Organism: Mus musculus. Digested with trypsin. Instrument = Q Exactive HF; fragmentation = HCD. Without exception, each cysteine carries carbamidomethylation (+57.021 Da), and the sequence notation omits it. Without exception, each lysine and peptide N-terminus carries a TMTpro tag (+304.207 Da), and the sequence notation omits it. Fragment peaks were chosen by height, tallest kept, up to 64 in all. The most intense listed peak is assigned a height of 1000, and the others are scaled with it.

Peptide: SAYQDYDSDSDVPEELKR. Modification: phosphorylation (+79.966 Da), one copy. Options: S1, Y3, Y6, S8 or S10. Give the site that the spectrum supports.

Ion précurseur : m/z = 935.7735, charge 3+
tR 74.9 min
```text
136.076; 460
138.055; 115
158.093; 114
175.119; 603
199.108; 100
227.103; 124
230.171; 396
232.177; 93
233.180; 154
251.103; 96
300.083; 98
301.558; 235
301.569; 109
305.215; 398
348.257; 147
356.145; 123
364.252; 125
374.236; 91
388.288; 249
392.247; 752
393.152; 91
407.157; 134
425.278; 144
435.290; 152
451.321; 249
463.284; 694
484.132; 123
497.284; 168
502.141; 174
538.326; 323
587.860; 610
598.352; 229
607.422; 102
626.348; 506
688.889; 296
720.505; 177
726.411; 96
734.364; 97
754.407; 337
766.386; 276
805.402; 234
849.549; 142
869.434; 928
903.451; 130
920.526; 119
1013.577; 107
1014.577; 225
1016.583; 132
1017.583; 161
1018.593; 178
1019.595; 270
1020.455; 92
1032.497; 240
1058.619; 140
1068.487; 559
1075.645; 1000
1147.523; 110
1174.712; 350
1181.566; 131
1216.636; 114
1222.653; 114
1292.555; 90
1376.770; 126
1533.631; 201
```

Result: site S8, SAYQDYDS(+79.97)DSDVPEELKR. The ion evidence from b6 at 1032.497 and b7 at 1147.523 matches a modified S8 and not a modification on Y6. Looking at y9^2 at 688.889 and y9 at 1376.770, the match is with S8, not with S10. b3 at 626.348, b4 at 754.407 and b5 at 869.434: consistent with S8, not with Y3.

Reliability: firm
Annotation: y1 at 175.119; y2 at 607.422; y3 at 720.505; y4 at 849.549; y4^2 at 425.278; y6 at 1075.645; y6^2 at 538.326; y7 at 1174.712; y7^2 at 587.860; y9 at 1376.770; y9^2 at 688.889; b1 at 392.247; b2 at 463.284; b3 at 626.348; b4 at 754.407; b5 at 869.434; b6 at 1032.497; b7 at 1147.523; y1-NH3 at 158.093; y6-NH3 at 1058.619; b11-H3PO4 at 1533.631; a1 at 364.252; a2 at 435.290; a3 at 598.352; a4 at 726.411; internal PE-CO at 199.108; internal PE at 227.103; internal PEE at 356.145; internal YQD at 407.157; immonium Y at 136.076; intact tag at 305.215